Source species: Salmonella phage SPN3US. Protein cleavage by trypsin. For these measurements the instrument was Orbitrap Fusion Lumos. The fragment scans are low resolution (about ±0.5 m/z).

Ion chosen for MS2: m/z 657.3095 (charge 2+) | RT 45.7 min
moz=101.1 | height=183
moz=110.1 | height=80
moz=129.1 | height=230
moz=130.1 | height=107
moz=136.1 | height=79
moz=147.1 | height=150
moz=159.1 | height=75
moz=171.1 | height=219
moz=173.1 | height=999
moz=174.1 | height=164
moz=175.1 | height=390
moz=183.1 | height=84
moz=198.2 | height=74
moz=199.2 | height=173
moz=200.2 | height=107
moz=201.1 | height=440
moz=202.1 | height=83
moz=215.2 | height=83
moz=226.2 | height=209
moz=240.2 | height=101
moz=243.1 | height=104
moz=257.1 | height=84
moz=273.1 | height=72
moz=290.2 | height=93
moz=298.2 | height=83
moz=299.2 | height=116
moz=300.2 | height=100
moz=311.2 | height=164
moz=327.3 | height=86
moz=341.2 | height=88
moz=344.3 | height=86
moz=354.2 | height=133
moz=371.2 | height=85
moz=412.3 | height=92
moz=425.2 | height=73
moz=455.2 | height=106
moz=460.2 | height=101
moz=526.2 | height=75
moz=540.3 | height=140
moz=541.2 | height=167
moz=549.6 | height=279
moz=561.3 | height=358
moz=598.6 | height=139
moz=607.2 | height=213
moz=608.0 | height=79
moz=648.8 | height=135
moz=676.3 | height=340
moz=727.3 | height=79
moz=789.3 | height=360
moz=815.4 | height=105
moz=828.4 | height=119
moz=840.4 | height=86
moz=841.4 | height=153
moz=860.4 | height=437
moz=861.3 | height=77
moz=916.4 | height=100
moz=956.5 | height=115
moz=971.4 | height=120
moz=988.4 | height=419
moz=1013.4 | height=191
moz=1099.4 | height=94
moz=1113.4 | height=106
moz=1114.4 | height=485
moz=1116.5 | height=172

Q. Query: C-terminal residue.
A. Arginine, i.e. R.

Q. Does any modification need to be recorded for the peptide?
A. Negative.

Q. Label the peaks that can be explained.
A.
136.1 → immonium Y
159.1 → immonium W
173.1 → a2
175.1 → y1
183.1 → b2-H2O
201.1 → b2
341.2 → b4-H2O
540.3 → y4
840.4 → y6
1113.4 → y9

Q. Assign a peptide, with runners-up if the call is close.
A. TVTGDNWTTYR - near certain, 99%

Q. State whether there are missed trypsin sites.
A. Zero.

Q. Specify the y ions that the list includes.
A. y1, y4, y6 and y9.

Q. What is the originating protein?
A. Putative virion structural protein 11 (SPN3US_0140, G5DEN3), residues 216 to 226.

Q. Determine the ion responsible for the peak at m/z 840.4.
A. m/z 840.4 = y6; the last 6 residues (NWTTYR), charge 1+.